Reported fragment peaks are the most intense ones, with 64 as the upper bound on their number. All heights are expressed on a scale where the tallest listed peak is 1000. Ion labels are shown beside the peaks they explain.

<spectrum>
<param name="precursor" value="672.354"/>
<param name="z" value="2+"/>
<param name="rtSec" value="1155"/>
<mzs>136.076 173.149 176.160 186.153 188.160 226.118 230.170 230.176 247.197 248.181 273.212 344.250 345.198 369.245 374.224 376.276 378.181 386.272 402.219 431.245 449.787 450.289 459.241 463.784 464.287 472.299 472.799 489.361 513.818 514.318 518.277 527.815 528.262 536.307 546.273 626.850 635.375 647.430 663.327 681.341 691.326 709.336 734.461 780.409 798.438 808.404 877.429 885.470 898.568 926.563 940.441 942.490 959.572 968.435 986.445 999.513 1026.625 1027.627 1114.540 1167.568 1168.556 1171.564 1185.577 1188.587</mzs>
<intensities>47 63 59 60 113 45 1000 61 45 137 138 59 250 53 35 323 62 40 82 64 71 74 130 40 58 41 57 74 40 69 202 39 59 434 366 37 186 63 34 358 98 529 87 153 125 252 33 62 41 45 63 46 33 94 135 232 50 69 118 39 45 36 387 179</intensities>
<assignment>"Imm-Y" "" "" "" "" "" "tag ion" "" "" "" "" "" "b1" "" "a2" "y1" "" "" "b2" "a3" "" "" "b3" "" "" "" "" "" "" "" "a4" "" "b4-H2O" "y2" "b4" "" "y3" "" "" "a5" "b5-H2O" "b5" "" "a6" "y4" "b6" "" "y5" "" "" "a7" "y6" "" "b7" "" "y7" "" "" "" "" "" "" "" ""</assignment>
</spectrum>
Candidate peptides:
#1 [+229.1629]-DGGSYVC[+57.0215]K[+229.1629] | confident
Chemical formula: C52[13C]8H96N12[15N]2O18S; Calculated mass: 1342.6957 Da; Matched intensity: 64%; Bonds covered: 7 of 7; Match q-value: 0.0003; From protein: Neural cell adhesion molecule 2 (Ncam2, Q6RKB3); Residues: 275-282; Species: Rattus norvegicus; Measured neutral mass: 1342.693 Da; Order not shown by the fragments: none

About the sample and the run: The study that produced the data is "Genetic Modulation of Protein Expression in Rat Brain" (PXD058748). Species of origin: Rattus norvegicus. The sample: material: whole brain. Protease for the digest: trypsin. MS/MS on Orbitrap Fusion, fragmentation by HCD.